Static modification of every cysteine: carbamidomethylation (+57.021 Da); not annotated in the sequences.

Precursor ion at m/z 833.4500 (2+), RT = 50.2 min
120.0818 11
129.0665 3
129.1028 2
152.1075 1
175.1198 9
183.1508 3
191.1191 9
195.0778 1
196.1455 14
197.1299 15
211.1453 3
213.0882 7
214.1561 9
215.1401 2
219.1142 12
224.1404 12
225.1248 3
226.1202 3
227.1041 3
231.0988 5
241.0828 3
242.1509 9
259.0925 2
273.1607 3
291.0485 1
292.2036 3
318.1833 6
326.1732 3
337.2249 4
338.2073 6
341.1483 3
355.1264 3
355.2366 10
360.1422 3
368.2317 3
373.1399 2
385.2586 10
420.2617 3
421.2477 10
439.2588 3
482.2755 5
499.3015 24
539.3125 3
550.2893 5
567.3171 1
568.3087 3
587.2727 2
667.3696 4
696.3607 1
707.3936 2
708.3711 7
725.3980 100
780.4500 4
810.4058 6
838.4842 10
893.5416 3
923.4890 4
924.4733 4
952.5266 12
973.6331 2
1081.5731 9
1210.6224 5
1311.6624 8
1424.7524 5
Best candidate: QLLTEENIPENPLR (prob. 99%)
Modifications: none | Elemental formula: C72H120N20O25 | Theoretical neutral mass: 1664.8733 Da | Bonds covered: 10 of 13 | Protein's organism: Homo sapiens | Neutral mass: 1664.885 Da | Residues the ladder does not order: Q1-L2, P9-E10, P12-L13
Fragment matches:
ion	m/z
y1+	175.1198
y3+	385.2586
y4+	499.3015
y6+	725.3980
y7+	838.4842
y8+	952.5266
y9+	1081.5731
y10+	1210.6224
y11+	1311.6624
y12+	1424.7524
b2+	242.1509
b3+	355.2366
y3-NH3+	368.2317
y4-NH3+	482.2755
y6-H2O+	707.3936
y6-NH3+	708.3711
b2-H2O+	224.1404
b2-NH3+	225.1248
b3-H2O+	337.2249
b3-NH3+	338.2073
b4-NH3+	439.2588
b5-H2O+	567.3171
b6-H2O+	696.3607
b7-H2O+	810.4058
b8-H2O+	923.4890
b8-NH3+	924.4733
a2+	214.1561
internal IP-CO	183.1508
internal LT-H2O	197.1299
internal IP	211.1453
internal TE-H2O	213.0882
internal LT	215.1401
internal PE	227.1041
internal TE	231.0988
internal EE-H2O	241.0828
internal EE	259.0925
internal PEN	341.1483
internal EEN-H2O	355.1264
internal TEE	360.1422
internal EEN	373.1399

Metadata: The sample was sourced from Homo sapiens. Fragmentation was done with HCD.